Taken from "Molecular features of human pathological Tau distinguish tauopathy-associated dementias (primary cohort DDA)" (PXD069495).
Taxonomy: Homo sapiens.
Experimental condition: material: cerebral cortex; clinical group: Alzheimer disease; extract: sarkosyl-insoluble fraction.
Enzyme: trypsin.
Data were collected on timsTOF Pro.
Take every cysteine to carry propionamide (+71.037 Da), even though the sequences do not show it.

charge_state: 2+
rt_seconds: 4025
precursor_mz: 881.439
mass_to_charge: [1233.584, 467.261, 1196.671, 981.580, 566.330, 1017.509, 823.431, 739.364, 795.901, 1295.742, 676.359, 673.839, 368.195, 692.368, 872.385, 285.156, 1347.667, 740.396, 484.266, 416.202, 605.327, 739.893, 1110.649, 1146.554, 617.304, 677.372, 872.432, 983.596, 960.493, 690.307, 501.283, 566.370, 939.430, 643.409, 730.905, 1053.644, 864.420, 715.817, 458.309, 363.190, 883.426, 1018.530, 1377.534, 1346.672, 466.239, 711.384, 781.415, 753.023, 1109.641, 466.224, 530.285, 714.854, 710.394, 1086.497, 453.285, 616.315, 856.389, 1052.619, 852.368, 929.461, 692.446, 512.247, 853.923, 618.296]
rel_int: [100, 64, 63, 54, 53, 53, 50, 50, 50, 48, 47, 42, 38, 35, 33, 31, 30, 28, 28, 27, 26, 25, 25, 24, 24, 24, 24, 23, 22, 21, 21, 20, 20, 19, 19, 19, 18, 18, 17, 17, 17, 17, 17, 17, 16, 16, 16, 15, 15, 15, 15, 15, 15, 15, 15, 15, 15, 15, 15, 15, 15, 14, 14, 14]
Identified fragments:
ion	m/z
y5	605.33
y6	676.36
y7	823.43
y8	960.49
y9	1017.51
y10	1146.55
y11	1233.58
y11++	617.30
y12	1346.67
y12++	673.84
y13++	739.36
y14++	795.90
b3	285.16
b4	416.20
b6	616.32
b9	939.43
b10	1086.50
b5-NH3	512.25
parent-H2O++	872.43
Putative peptide: GNLMISEGHFASETIR (prob. 99%)
PTMs: none; Chemical formula: C75H120N22O25S; Theoretical neutral mass: 1760.8516 Da; Matched intensity: 38%; Backbone bonds with an ion: 10 of 15; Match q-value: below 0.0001; Protein: Spectrin alpha chain, non-erythrocytic 1 (SPTAN1, Q13813); Specificity: one end was not made by the enzyme; Stretches of unproven order: G1-N2, S12-R16